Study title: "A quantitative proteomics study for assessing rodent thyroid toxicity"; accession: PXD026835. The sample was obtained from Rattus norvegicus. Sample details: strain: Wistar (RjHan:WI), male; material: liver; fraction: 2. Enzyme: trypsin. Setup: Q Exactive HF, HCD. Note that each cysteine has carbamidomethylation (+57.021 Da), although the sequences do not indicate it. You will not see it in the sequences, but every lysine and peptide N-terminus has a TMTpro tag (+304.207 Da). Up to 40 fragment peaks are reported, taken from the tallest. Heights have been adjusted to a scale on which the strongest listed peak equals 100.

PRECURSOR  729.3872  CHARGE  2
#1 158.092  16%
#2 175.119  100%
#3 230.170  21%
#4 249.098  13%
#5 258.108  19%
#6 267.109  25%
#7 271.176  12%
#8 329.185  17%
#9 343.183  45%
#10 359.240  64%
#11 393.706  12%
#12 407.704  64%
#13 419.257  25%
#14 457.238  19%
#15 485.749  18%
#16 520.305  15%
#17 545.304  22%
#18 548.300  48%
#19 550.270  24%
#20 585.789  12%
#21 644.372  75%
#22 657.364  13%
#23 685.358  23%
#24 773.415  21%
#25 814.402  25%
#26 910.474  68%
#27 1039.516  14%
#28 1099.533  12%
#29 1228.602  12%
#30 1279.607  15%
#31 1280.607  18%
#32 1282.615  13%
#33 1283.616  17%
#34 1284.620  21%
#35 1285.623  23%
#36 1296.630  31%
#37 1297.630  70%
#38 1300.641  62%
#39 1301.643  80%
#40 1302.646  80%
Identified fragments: 158.092 (y1-NH3); 175.119 (y1); 249.098 (internal-EH-H2O); 258.108 (internal-GEA); 267.109 (internal-EH); 271.176 (y2-NH3); 359.240 (y3); 419.257 (b1); 457.238 (b5^2); 485.749 (b6^2); 520.305 (a2); 545.304 (y5); 548.300 (b2); 550.270 (b7^2); 585.789 (b8^2); 644.372 (y6); 657.364 (a3); 685.358 (b3); 773.415 (y7); 814.402 (b4); 910.474 (y8); 1039.516 (y9); 1099.533 (b7)
Top hit: NEHEVGEAIR [very strong, 99%]
Chemical formula: C55[13C]7H101N17[15N]2O21
Theoretical neutral mass: 1456.7595 Da
Precursor error: +0.2 ppm
Intensity explained: 53%
Bond coverage: 9 of 9
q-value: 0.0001
Protein: Aldo-keto reductase family 1 member D1 (Akr1d1, P31210)
Precursor neutral mass: 1456.760 Da
Stretches of unproven order: none